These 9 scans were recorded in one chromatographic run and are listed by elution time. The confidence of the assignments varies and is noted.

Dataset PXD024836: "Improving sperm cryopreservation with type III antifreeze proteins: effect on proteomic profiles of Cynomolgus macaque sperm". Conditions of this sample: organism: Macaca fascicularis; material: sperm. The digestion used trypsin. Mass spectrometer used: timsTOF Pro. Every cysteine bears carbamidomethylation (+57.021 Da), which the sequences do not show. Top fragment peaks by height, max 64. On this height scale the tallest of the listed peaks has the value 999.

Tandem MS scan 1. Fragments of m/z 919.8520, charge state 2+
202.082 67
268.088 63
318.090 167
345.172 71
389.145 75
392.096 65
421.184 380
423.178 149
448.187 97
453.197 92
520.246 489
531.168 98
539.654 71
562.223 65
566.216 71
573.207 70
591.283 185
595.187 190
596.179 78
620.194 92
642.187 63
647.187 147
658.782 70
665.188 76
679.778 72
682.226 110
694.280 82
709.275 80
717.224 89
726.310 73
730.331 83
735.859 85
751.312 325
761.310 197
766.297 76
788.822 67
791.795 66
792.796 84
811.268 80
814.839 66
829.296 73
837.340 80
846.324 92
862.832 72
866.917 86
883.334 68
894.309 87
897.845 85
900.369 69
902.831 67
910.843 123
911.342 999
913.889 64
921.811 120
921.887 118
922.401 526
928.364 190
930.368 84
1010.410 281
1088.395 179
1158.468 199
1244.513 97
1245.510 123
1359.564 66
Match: N(+0.98)SDYNSFVCCAVCNK (very likely, 90%)
PTMs: deamidation on N1
Elemental formula: C74H111N21O28S3
Mass error: -9.5 ppm
Stretches of unproven order: N1-D3, C13-K15
Peak assignments:
202.082 67 NS internal
268.088 63 none
318.090 167 b3
345.172 71 none
389.145 75 none
392.096 65 none
421.184 380 y3
423.178 149 none
448.187 97 none
453.197 92 none
520.246 489 y4
531.168 98 none
539.654 71 none
562.223 65 none
566.216 71 none
573.207 70 none
591.283 185 y5
595.187 190 b5
596.179 78 none
620.194 92 none
642.187 63 none
647.187 147 none
658.782 70 none
665.188 76 b6-NH3
679.778 72 y11^2+
682.226 110 b6
694.280 82 none
709.275 80 none
717.224 89 none
726.310 73 none
730.331 83 none
735.859 85 none
751.312 325 y6
761.310 197 y12^2+
766.297 76 none
788.822 67 none
791.795 66 none
792.796 84 none
811.268 80 b7-H2O
814.839 66 none
829.296 73 b7
837.340 80 none
846.324 92 none
862.832 72 none
866.917 86 none
883.334 68 none
894.309 87 y7-NH3
897.845 85 none
900.369 69 a8
902.831 67 none
910.843 123 p-H2O^2+
911.342 999 y7
913.889 64 none
921.811 120 none
921.887 118 none
922.401 526 none
928.364 190 b8
930.368 84 none
1010.410 281 y8
1088.395 179 b9
1158.468 199 none
1244.513 97 y10
1245.510 123 y10 isotope
1359.564 66 none

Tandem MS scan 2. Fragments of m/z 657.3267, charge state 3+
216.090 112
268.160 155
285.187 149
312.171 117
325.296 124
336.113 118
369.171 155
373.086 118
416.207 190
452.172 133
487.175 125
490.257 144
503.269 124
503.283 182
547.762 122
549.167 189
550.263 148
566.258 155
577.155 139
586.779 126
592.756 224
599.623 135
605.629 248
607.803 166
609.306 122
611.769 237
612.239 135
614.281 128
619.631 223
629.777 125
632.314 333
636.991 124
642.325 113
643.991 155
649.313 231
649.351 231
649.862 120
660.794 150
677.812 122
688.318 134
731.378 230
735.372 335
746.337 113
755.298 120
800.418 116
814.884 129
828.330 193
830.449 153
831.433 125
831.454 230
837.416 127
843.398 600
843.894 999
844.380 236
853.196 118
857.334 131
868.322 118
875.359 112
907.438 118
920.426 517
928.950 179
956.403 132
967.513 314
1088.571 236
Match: IK(+43.01)GCWDSIHVVEVQEK (likely, 70%) / (+43.01)-IKGCWDSIHVVEVQEK (long shot, 15%)
Too few site-determining ions to place the modification firmly.
Peak assignments for the first candidate:
216.090 112 none
268.160 155 b2-NH3
285.187 149 b2
312.171 117 none
325.296 124 none
336.113 118 none
369.171 155 none
373.086 118 none
416.207 190 none
452.172 133 none
487.175 125 none
490.257 144 none
503.269 124 none
503.283 182 y4
547.762 122 none
549.167 189 none
550.263 148 none
566.258 155 none
577.155 139 none
586.779 126 none
592.756 224 none
599.623 135 none
605.629 248 none
607.803 166 none
609.306 122 none
611.769 237 none
612.239 135 none
614.281 128 none
619.631 223 y15^3+
629.777 125 none
632.314 333 y5
636.991 124 none
642.325 113 none
643.991 155 none
649.313 231 none
649.351 231 none
649.862 120 none
660.794 150 none
677.812 122 none
688.318 134 b5
731.378 230 y6
735.372 335 none
746.337 113 none
755.298 120 none
800.418 116 none
814.884 129 y13^2+
828.330 193 none
830.449 153 y7
831.433 125 none
831.454 230 none
837.416 127 none
843.398 600 y14^2+
843.894 999 y14^2+ isotope
844.380 236 none
853.196 118 none
857.334 131 none
868.322 118 none
875.359 112 none
907.438 118 none
920.426 517 y15-NH3^2+
928.950 179 y15^2+
956.403 132 none
967.513 314 y8
1088.571 236 none

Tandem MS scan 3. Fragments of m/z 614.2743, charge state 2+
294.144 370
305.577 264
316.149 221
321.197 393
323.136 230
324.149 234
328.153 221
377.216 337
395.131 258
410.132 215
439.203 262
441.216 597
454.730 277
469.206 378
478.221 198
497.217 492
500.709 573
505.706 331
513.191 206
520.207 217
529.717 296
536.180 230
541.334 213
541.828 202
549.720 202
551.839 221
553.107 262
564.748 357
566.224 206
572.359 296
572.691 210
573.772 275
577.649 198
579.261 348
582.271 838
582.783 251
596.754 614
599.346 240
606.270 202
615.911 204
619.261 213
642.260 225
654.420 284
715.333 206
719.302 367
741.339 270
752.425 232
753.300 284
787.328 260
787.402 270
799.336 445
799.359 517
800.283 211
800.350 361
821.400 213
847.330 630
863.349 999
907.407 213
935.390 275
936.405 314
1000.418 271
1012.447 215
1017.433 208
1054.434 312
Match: AVGHGSYDFM(+15.99)K (very likely, 95%)
PTMs: oxidation on M10
Elemental formula: C54H78N14O17S
Mass error: -4.0 ppm
Cleavage: one end was not made by the enzyme
Stretches of unproven order: A1-G3, G5-S6, Y7-D8, M10-K11
Peak assignments:
294.144 370 y2
305.577 264 none
316.149 221 none
321.197 393 none
323.136 230 none
324.149 234 none
328.153 221 none
377.216 337 y3-CH4SO
395.131 258 none
410.132 215 none
439.203 262 none
441.216 597 y3
454.730 277 none
469.206 378 none
478.221 198 none
497.217 492 none
500.709 573 y8^2+
505.706 331 none
513.191 206 none
520.207 217 y9-H2O^2+
529.717 296 none
536.180 230 none
541.334 213 none
541.828 202 none
549.720 202 none
551.839 221 none
553.107 262 none
564.748 357 none
566.224 206 none
572.359 296 none
572.691 210 none
573.772 275 none
577.649 198 none
579.261 348 none
582.271 838 p-CH4SO^2+
582.783 251 none
596.754 614 none
599.346 240 none
606.270 202 none
615.911 204 none
619.261 213 none
642.260 225 none
654.420 284 none
715.333 206 none
719.302 367 y5
741.339 270 none
752.425 232 none
753.300 284 none
787.328 260 b8
787.402 270 none
799.336 445 none
799.359 517 y7-CH4SO
800.283 211 none
800.350 361 none
821.400 213 none
847.330 630 none
863.349 999 y7
907.407 213 none
935.390 275 none
936.405 314 none
1000.418 271 y8
1012.447 215 none
1017.433 208 b10-CH4SO
1054.434 312 none

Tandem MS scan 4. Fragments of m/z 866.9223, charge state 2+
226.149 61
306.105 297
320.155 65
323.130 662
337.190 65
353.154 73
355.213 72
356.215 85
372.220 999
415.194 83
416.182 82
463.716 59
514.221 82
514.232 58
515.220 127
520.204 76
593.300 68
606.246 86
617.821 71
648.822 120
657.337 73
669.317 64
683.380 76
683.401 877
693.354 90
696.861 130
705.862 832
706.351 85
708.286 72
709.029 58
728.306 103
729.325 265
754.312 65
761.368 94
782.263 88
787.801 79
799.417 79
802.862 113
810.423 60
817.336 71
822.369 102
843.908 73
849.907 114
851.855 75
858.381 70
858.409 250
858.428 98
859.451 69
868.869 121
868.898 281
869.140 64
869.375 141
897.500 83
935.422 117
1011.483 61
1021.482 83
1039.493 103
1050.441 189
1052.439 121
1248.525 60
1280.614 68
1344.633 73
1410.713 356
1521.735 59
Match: NPE(-18.01)PWETVDPTIPQK (very likely, 90%)
PTMs: dehydration on E3
Elemental formula: C79H117N19O25
Mass error: -9.7 ppm
Stretches of unproven order: N1-P2, W5-T7, P10-T11, P13-K15
Peak assignments:
226.149 61 none
306.105 297 b3-NH3
320.155 65 none
323.130 662 b3
337.190 65 none
353.154 73 none
355.213 72 none
356.215 85 none
372.220 999 y3
415.194 83 none
416.182 82 none
463.716 59 none
514.221 82 PWET internal
514.232 58 none
515.220 127 none
520.204 76 none
593.300 68 none
606.246 86 none
617.821 71 none
648.822 120 y11-NH3^2+
657.337 73 y11^2+
669.317 64 none
683.380 76 none
683.401 877 y6
693.354 90 none
696.861 130 y12-H2O^2+
705.862 832 y12^2+
706.351 85 none
708.286 72 none
709.029 58 none
728.306 103 none
729.325 265 none
754.312 65 none
761.368 94 y13^2+
782.263 88 none
787.801 79 none
799.417 79 none
802.862 113 none
810.423 60 none
817.336 71 none
822.369 102 none
843.908 73 none
849.907 114 none
851.855 75 none
858.381 70 none
858.409 250 p-NH3^2+
858.428 98 none
859.451 69 none
868.869 121 none
868.898 281 none
869.140 64 none
869.375 141 none
897.500 83 y8
935.422 117 b8
1011.483 61 none
1021.482 83 none
1039.493 103 none
1050.441 189 b9
1052.439 121 none
1248.525 60 b11
1280.614 68 none
1344.633 73 b12-NH3
1410.713 356 y12
1521.735 59 y13

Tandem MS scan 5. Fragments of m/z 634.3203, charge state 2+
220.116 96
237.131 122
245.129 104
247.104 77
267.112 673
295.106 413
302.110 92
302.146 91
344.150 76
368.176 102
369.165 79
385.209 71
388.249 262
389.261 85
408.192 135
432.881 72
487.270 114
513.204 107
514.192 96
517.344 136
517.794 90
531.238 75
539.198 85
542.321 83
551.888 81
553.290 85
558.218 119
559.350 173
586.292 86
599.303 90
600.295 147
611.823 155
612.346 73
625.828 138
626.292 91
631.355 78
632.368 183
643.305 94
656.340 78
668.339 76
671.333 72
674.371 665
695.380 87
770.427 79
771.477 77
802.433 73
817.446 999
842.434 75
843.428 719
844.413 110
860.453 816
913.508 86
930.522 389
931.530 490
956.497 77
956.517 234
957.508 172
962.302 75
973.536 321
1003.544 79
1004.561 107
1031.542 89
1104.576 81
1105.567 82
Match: YMIWDK(+43.01)GLAK (very likely, 90%)
PTMs: carbamylation on K6
Elemental formula: C59H90N14O15S
Mass error: -13.4 ppm
Stretches of unproven order: G7-K10
Peak assignments:
220.116 96 none
237.131 122 none
245.129 104 MI internal
247.104 77 none
267.112 673 a2
295.106 413 b2
302.110 92 WD internal
302.146 91 none
344.150 76 DK(+43.01)G internal
368.176 102 none
369.165 79 none
385.209 71 none
388.249 262 y4
389.261 85 none
408.192 135 b3
432.881 72 none
487.270 114 y8^2+
513.204 107 none
514.192 96 none
517.344 136 none
517.794 90 none
531.238 75 none
539.198 85 none
542.321 83 y5-NH3
551.888 81 none
553.290 85 none
558.218 119 none
559.350 173 y5
586.292 86 IWDK(+43.01) internal
599.303 90 none
600.295 147 none
611.823 155 none
612.346 73 none
625.828 138 none
626.292 91 none
631.355 78 none
632.368 183 none
643.305 94 none
656.340 78 none
668.339 76 none
671.333 72 none
674.371 665 y6
695.380 87 none
770.427 79 none
771.477 77 none
802.433 73 none
817.446 999 none
842.434 75 y7-H2O
843.428 719 y7-NH3
844.413 110 none
860.453 816 y7
913.508 86 none
930.522 389 none
931.530 490 none
956.497 77 none
956.517 234 y8-NH3
957.508 172 none
962.302 75 none
973.536 321 y8
1003.544 79 none
1004.561 107 none
1031.542 89 none
1104.576 81 y9
1105.567 82 none

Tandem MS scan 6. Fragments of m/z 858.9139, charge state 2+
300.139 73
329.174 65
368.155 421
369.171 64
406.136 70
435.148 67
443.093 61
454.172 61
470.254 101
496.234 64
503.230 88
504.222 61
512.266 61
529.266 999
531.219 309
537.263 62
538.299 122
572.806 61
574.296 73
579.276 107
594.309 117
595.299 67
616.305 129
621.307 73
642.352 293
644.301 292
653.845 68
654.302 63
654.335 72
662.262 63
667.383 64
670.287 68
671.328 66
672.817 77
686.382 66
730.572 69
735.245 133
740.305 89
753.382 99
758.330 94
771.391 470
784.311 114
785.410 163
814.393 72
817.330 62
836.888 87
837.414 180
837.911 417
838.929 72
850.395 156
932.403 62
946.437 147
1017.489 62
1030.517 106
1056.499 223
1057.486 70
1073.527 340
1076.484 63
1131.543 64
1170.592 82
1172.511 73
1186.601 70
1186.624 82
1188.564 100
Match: GFYYIMK(+43.01)ELPQER (very likely, 90%)
PTMs: carbamylation on K7
Elemental formula: C79H117N19O22S
Mass error: -12.2 ppm
Stretches of unproven order: G1-Y3, M6-K7, P10-R13
Peak assignments:
300.139 73 none
329.174 65 none
368.155 421 b3
369.171 64 none
406.136 70 none
435.148 67 none
443.093 61 none
454.172 61 none
470.254 101 none
496.234 64 none
503.230 88 none
504.222 61 none
512.266 61 none
529.266 999 y4
531.219 309 b4
537.263 62 y8^2+
538.299 122 none
572.806 61 none
574.296 73 none
579.276 107 none
594.309 117 none
595.299 67 none
616.305 129 a5
621.307 73 none
642.352 293 y5
644.301 292 b5
653.845 68 none
654.302 63 none
654.335 72 none
662.262 63 none
667.383 64 none
670.287 68 none
671.328 66 none
672.817 77 none
686.382 66 none
730.572 69 none
735.245 133 none
740.305 89 none
753.382 99 y6-H2O
758.330 94 none
771.391 470 y6
784.311 114 none
785.410 163 none
814.393 72 none
817.330 62 none
836.888 87 none
837.414 180 none
837.911 417 none
838.929 72 none
850.395 156 p-NH3^2+
932.403 62 none
946.437 147 b7
1017.489 62 none
1030.517 106 none
1056.499 223 y8-NH3
1057.486 70 none
1073.527 340 y8
1076.484 63 none
1131.543 64 none
1170.592 82 none
1172.511 73 none
1186.601 70 none
1186.624 82 y9
1188.564 100 b9

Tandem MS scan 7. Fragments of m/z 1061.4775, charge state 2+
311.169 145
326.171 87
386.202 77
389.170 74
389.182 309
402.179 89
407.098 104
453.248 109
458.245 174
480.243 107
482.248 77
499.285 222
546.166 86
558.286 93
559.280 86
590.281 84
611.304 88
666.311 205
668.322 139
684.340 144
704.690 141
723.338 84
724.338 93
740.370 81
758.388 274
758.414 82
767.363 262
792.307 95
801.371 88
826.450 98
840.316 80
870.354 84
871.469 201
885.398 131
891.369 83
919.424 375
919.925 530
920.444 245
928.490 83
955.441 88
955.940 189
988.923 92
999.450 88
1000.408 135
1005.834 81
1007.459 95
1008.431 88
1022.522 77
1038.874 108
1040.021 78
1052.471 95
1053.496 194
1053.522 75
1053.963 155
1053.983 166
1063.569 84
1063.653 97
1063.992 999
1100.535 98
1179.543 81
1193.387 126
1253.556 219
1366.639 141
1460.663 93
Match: DPAPVNQYGANSAMFTYFK isolated at M+1 (toss-up, 40%) / DPAPVN(+0.98)QYGANSAMFTYFK (long shot, 10%)
Either deamidation, or the instrument picked a heavier isotope.
Peak assignments for the first candidate:
311.169 145 none
326.171 87 none
386.202 77 none
389.170 74 none
389.182 309 none
402.179 89 none
407.098 104 none
453.248 109 none
458.245 174 none
480.243 107 b5
482.248 77 none
499.285 222 none
546.166 86 none
558.286 93 y4
559.280 86 none
590.281 84 y10^2+
611.304 88 none
666.311 205 none
668.322 139 none
684.340 144 none
704.690 141 none
723.338 84 none
724.338 93 none
740.370 81 none
758.388 274 none
758.414 82 none
767.363 262 none
792.307 95 none
801.371 88 none
826.450 98 none
840.316 80 none
870.354 84 none
871.469 201 none
885.398 131 b8
891.369 83 none
919.424 375 y16^2+
919.925 530 y16^2+ isotope
920.444 245 none
928.490 83 none
955.441 88 none
955.940 189 none
988.923 92 none
999.450 88 none
1000.408 135 none
1005.834 81 none
1007.459 95 none
1008.431 88 none
1022.522 77 none
1038.874 108 none
1040.021 78 none
1052.471 95 p-NH3^2+
1053.496 194 none
1053.522 75 none
1053.963 155 none
1053.983 166 none
1063.569 84 none
1063.653 97 none
1063.992 999 none
1100.535 98 none
1179.543 81 y10
1193.387 126 none
1253.556 219 none
1366.639 141 none
1460.663 93 none

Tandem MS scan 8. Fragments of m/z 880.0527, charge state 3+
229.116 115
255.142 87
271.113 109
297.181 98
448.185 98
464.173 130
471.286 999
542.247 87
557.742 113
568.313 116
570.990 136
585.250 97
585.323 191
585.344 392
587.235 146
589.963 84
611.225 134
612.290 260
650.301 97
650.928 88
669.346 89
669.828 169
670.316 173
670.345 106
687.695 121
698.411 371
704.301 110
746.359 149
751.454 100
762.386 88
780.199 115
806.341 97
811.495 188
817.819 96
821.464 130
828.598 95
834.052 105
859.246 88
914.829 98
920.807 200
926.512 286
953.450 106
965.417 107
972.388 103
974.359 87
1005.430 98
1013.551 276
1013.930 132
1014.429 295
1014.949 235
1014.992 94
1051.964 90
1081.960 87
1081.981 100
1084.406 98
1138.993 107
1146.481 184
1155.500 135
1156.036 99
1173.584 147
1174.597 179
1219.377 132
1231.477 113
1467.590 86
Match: N(+0.98)LTPNAPNMCGMYCSDLLNPNLK (likely, 75%) / NLTPN(+0.98)APNMCGMYCSDLLNPNLK (long shot, 10%)
Too few site-determining ions to place the modification firmly.
Peak assignments for the first candidate:
229.116 115 b2
255.142 87 none
271.113 109 none
297.181 98 none
448.185 98 none
464.173 130 none
471.286 999 y4
542.247 87 none
557.742 113 none
568.313 116 y5-NH3
570.990 136 none
585.250 97 none
585.323 191 y5
585.344 392 none
587.235 146 none
589.963 84 none
611.225 134 none
612.290 260 b6
650.301 97 none
650.928 88 none
669.346 89 none
669.828 169 none
670.316 173 none
670.345 106 none
687.695 121 none
698.411 371 y6
704.301 110 none
746.359 149 none
751.454 100 none
762.386 88 none
780.199 115 none
806.341 97 none
811.495 188 y7
817.819 96 none
821.464 130 none
828.598 95 none
834.052 105 none
859.246 88 none
914.829 98 none
920.807 200 none
926.512 286 y8
953.450 106 none
965.417 107 y16^2+
972.388 103 none
974.359 87 none
1005.430 98 y17-NH3^2+
1013.551 276 y9
1013.930 132 y17^2+
1014.429 295 y17^2+ isotope
1014.949 235 none
1014.992 94 none
1051.964 90 none
1081.960 87 none
1081.981 100 none
1084.406 98 none
1138.993 107 none
1146.481 184 y20-NH3^2+
1155.500 135 none
1156.036 99 none
1173.584 147 y10
1174.597 179 y10 isotope
1219.377 132 none
1231.477 113 none
1467.590 86 none

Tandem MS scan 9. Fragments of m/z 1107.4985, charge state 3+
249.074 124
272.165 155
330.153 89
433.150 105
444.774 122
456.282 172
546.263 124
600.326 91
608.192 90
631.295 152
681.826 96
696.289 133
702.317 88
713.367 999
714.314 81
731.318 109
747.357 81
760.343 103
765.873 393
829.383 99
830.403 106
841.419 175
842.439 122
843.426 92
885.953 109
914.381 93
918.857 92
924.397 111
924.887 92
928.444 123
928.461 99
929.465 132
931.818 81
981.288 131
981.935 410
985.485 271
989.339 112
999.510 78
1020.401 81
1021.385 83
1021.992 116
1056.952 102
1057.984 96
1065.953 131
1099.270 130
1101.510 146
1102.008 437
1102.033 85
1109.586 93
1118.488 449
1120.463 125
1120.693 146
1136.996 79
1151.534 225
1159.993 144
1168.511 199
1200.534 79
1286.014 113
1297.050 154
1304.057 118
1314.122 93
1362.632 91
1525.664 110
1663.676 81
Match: STCSGDSGGPLVCDGVLQGITSWGSQPCALPR isolated at M+1 (long shot, 30%) / STCSGDSGGPLVCDGVLQ(+0.98)GITSWGSQPCALPR (long shot, 5%)
Peak assignments for the first candidate:
249.074 124 none
272.165 155 y2
330.153 89 none
433.150 105 none
444.774 122 none
456.282 172 y4
546.263 124 none
600.326 91 none
608.192 90 b6
631.295 152 none
681.826 96 none
696.289 133 none
702.317 88 none
713.367 999 y6
714.314 81 none
731.318 109 none
747.357 81 none
760.343 103 none
765.873 393 none
829.383 99 none
830.403 106 none
841.419 175 y7
842.439 122 none
843.426 92 none
885.953 109 y16^2+
914.381 93 none
918.857 92 none
924.397 111 none
924.887 92 none
928.444 123 none
928.461 99 y8
929.465 132 y8 isotope
931.818 81 none
981.288 131 none
981.935 410 none
985.485 271 y9
989.339 112 none
999.510 78 none
1020.401 81 none
1021.385 83 none
1021.992 116 none
1056.952 102 none
1057.984 96 none
1065.953 131 none
1099.270 130 none
1101.510 146 y20^2+
1102.008 437 y20^2+ isotope
1102.033 85 none
1109.586 93 none
1118.488 449 b12
1120.463 125 none
1120.693 146 none
1136.996 79 none
1151.534 225 none
1159.993 144 none
1168.511 199 none
1200.534 79 none
1286.014 113 none
1297.050 154 none
1304.057 118 none
1314.122 93 none
1362.632 91 none
1525.664 110 none
1663.676 81 none